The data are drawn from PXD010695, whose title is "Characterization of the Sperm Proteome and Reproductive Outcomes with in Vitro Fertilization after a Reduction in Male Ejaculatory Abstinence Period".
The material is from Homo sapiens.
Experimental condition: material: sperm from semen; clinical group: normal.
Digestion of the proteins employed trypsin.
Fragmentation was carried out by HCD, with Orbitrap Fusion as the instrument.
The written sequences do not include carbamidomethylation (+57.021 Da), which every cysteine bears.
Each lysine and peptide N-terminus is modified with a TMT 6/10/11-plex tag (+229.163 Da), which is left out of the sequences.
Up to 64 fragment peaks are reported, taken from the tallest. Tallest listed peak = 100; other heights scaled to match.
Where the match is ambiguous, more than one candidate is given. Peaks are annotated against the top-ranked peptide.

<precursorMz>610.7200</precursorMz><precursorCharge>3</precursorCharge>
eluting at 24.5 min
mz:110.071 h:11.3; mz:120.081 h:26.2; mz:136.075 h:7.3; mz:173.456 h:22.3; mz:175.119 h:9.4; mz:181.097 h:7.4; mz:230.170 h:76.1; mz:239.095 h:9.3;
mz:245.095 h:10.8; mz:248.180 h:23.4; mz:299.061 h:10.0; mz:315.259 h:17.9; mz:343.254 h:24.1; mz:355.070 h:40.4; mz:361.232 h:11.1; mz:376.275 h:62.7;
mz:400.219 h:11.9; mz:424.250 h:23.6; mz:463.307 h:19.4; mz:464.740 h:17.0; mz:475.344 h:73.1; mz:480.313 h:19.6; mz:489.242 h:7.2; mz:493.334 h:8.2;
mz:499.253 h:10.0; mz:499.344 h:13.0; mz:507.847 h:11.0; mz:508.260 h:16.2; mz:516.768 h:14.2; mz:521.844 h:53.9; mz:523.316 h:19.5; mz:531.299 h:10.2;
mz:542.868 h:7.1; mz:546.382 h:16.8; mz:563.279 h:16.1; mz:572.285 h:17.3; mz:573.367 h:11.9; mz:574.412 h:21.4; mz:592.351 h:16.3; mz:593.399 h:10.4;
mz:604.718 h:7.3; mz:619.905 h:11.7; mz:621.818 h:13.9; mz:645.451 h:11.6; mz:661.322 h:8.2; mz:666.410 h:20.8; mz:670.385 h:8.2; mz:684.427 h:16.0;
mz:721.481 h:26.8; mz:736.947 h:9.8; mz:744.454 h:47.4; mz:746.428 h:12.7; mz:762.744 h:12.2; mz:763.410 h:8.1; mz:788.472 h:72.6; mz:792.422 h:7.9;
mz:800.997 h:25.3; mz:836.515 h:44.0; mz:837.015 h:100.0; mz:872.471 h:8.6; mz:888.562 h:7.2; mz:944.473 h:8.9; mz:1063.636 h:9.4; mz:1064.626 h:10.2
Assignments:
376.275: y(1)
463.307: y(2)
592.351: y(3)
788.472: y(5)
573.367: y(6) 2+
666.410: y(7) 2+
744.454: y(9) 2+
343.254: b(1)
499.344: b(3)
521.844: b(5) 2+
619.905: b(7) 2+
684.427: b(8) 2+
315.259: a(1)
604.718: p-H2O 3+
230.170: whole tag
Suggested sequence: IGVWKPVESK, very high
Modifications: only the fixed ones | Elemental formula: C78[13C]12H147N16[15N]3O20 | Calculated mass: 1829.1383 Da | Intensity explained: 36% | Bond coverage: 7 of 9 | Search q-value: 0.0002 | Source protein: Regulator of G-protein signaling 22 (RGS22, Q8NE09) | Residues: 1002-1011 | Observed mass: 1829.138 Da | Residues whose order the peaks leave open: G2-V3, P6-V7